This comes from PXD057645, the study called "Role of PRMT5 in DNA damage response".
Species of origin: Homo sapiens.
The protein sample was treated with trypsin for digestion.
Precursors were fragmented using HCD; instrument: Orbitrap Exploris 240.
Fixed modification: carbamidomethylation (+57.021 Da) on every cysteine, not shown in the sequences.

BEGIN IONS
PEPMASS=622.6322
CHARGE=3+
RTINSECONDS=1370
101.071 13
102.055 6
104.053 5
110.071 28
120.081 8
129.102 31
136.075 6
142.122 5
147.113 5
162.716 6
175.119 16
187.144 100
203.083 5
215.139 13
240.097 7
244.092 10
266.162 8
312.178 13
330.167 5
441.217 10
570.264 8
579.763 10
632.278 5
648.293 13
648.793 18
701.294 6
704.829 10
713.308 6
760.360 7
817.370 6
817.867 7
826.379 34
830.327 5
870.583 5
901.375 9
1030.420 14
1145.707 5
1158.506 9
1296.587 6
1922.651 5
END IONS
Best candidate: TIDQIHKEAEMEEHR - firm, 99%
Modifications: none | Molecular formula: C77H124N24O28S | Matched intensity: 78% | Backbone bonds with an ion: 12 of 14 | Taxon: Homo sapiens | Precursor neutral mass: 1864.875 Da
Assignments:
mz,ion
101.071,Q immonium
102.055,E immonium
104.053,M immonium
110.071,H immonium
175.119,y1
187.144,a2
215.139,b2
244.092,int DQ
266.162,int HK
312.178,y2
330.167,b3
441.217,y3
570.264,y4
579.763,y9++
648.293,y10++
648.793,y10++ M+1
701.294,y5
704.829,y11++
760.360,y12-NH3++
817.370,y13-H2O++
817.867,y13-NH3++
826.379,y13++
901.375,y7
1030.420,y8
1158.506,y9